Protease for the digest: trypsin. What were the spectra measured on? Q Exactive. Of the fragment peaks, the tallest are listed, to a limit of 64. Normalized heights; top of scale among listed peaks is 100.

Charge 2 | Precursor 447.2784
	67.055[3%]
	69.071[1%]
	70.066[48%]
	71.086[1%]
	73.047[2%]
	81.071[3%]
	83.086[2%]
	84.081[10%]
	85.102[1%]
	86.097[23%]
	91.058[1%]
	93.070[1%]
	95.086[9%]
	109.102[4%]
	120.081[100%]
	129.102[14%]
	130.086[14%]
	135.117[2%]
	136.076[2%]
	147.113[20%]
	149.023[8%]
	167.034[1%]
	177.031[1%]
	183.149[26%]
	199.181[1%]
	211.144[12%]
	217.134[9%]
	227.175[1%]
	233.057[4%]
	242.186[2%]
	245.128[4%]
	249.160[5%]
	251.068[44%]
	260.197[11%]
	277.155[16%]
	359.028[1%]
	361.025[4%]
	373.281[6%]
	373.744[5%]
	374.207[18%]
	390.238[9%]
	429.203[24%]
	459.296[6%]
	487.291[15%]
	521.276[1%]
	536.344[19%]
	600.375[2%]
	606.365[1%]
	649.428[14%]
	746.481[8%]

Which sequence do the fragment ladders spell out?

For the precursor at m/z 447.2784 in charge state 2+, the neutral mass is 892.542 Da.

y ladder (C-terminus first), start = water + proton (19.018):
y1 147.113: +128.095 = K
y2 260.197: +113.084 = L/I
y3 373.281: +113.084 = L/I
y4 536.344: +163.063 = Y
y5 649.428: +113.084 = L/I
y6 746.481: +97.053 = P
Taking the last y ion from MH+ leaves 147.07 = F

Here is the b series, read from the N-terminus and starting from a proton (1.007):
b2 245.128: +244.121 = a gap, perhaps F + P, or L/I + M
b4 521.276: +276.148 = a gap, perhaps L/I + Y
How far from the last b ion to MH+ minus water? 354.26 = residues not identified by this step

The sequence assigned to this spectrum is FPIYLIK, and its computed mass is 892.542 Da. Telling L from I takes more than these masses.

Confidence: 0.99
Marked peaks: 147.113 (y(1) +K), 260.197 (y(2) +I), 373.281 (y(3) +L), 536.344 (y(4) +Y), 649.428 (y(5) +I), 746.481 (y(6) +P), 373.744 (y(6) 2+), 245.128 (b(2) +FP), 521.276 (b(4) +IY), 129.102 (y(1)-H2O), 130.086 (y(1)-NH3), 242.186 (y(2)-H2O), 217.134 (a(2)), 183.149 (internal-PI-CO), 199.181 (internal-LI-CO), 211.144 (internal-PI), 227.175 (internal-LI), 249.160 (internal-IY-CO), 277.155 (internal-IY), 374.207 (internal-PIY), 390.238 (internal-IYL), 487.291 (internal-PIYL), 600.375 (internal-PIYLI), 70.066 (imm P), 84.081 (imm K-NH3), 86.097 (imm L/I), 120.081 (imm F), 136.076 (imm Y)